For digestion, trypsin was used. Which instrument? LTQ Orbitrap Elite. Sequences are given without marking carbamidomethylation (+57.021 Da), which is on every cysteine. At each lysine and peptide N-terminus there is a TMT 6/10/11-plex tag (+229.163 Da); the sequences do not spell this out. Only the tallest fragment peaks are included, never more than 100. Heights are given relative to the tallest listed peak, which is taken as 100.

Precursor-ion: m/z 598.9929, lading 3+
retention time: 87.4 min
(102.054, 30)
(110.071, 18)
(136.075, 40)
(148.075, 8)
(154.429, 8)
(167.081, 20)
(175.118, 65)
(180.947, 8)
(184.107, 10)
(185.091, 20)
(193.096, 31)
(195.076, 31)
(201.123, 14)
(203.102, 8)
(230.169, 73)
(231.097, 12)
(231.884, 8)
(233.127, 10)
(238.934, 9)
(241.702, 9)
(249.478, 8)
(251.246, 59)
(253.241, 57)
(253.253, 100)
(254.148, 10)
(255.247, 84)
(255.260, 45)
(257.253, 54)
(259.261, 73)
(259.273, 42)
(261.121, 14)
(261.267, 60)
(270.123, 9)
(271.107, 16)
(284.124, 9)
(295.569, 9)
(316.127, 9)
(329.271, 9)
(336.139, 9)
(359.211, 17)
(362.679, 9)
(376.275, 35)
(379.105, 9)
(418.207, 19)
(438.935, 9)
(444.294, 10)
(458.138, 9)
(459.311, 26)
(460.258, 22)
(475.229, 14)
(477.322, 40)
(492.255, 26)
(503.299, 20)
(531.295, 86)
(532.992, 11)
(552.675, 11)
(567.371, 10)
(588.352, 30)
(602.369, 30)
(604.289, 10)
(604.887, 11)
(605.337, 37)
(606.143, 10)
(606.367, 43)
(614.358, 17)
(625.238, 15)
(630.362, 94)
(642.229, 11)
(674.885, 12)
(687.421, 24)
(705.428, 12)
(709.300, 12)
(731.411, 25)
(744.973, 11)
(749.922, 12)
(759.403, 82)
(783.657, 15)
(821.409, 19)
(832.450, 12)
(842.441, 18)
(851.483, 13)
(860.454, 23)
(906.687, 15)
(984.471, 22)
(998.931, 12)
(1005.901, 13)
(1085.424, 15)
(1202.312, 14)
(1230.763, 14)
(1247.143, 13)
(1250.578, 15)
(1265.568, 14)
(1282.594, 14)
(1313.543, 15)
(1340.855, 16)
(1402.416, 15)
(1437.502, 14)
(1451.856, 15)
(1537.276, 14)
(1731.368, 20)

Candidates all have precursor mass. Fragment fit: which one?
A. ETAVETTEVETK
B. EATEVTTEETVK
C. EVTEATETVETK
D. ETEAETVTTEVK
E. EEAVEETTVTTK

Candidate A: ETAVETTEVETK.

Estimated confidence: firm, 99%
Fragment annotation: {"102.054": "imm. E", "230.169": "cleaved tag", "359.211": "b1", "376.275": "y1", "459.311": "y2-H2O", "460.258": "b2", "477.322": "y2", "503.299": "a3", "531.295": "b3", "588.352": "y3-H2O", "602.369": "a4", "606.367": "y3", "630.362": "b4", "687.421": "y4-H2O", "705.428": "y4", "731.411": "a5", "759.403": "b5", "842.441": "b6-H2O", "860.454": "b6"}